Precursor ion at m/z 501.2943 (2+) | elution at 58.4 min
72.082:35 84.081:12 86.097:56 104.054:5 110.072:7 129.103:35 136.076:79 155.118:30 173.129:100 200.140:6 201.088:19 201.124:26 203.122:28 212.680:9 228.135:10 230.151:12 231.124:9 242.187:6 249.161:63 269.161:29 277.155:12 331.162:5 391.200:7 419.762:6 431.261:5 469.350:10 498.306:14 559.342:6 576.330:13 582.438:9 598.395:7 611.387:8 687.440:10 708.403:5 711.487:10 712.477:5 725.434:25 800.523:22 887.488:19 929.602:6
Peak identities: immonium K-NH3 at 84.081, immonium L/I at 86.097, immonium H at 110.072, immonium Y at 136.076, a2 at 249.161, y2 at 269.161, b2 at 277.155, b3 at 391.200, y7^2+ at 419.762, y4 at 498.306, y5 at 611.387, y6-NH3 at 708.403, y6 at 725.434
Match: YLNITKHL (prob. 99%)
Modified residues: none
Elemental formula: C47H76N12O12
Mass error: +3.5 ppm
Share of listed intensity explained: 41%
Backbone bonds with an ion: 5 of 7
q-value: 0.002
Source protein: DNA polymerase kappa (POLK, Q9UBT6)
Location: 201-208
Protein's organism: Homo sapiens

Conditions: In terms of species, the sample is from Homo sapiens. The workflow contained no protease digestion step. Spectra from orbitrap.